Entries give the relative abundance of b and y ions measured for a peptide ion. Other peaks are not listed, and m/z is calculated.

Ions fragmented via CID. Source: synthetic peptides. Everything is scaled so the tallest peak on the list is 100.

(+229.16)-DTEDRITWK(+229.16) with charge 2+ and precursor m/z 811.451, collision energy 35
345.197	4	b1
376.276	7	y1
446.245	1	b2
466.798	24	y5(2+)
524.311	15	y6(2+)
562.355	5	y2
575.287	7	b3
588.832	1	y7(2+)
639.356	100	y8(2+)
663.403	5	y3
690.314	29	b4
776.487	7	y4
846.415	3	b5
932.588	27	y5
959.500	2	b6
1047.615	8	y6
1060.547	2	b7
1176.657	1	y7
1246.627	4	b8
1277.705	5	y8

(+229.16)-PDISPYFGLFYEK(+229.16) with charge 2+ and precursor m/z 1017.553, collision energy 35
376.276	20	y1
442.250	90	b2
505.318	11	y2
555.334	29	b3
642.366	47	b4
668.382	24	y3
739.419	4	b5
815.450	28	y4
902.482	17	b6
928.534	9	y5
985.556	44	y6
1049.551	16	b7
1106.572	13	b8
1132.624	20	y7
1219.656	23	b9
1295.687	7	y8
1366.724	21	b10
1392.740	100	y9
1479.772	57	y10
1529.788	10	b11
1592.856	59	y11
1658.830	21	b12
1707.883	5	y12

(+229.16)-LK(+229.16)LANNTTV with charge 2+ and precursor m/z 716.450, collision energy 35
343.254	4	b1
442.820	8	b4(2+)
499.842	15	b5(2+)
548.267	2	y5
556.863	45	b6(2+)
607.387	89	b7(2+)
657.911	100	b8(2+)
700.512	8	b2
813.596	7	b3
884.633	10	b4
998.676	7	b5
1089.646	8	y8
1112.719	5	b6
1213.767	2	b7

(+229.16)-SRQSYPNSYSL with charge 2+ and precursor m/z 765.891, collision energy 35
317.202	2	b1
382.197	1	y3
426.232	4	b5(2+)
469.229	1	y4
473.303	6	b2
474.759	5	b6(2+)
531.780	31	b7(2+)
575.296	43	b8(2+)
601.362	4	b3
656.828	96	b9(2+)
680.325	33	y6
688.394	7	b4
700.344	100	b10(2+)
843.388	5	y7
851.457	52	b5
948.510	2	b6
1062.553	9	b7
1149.585	9	b8
1214.580	2	y10
1312.648	6	b9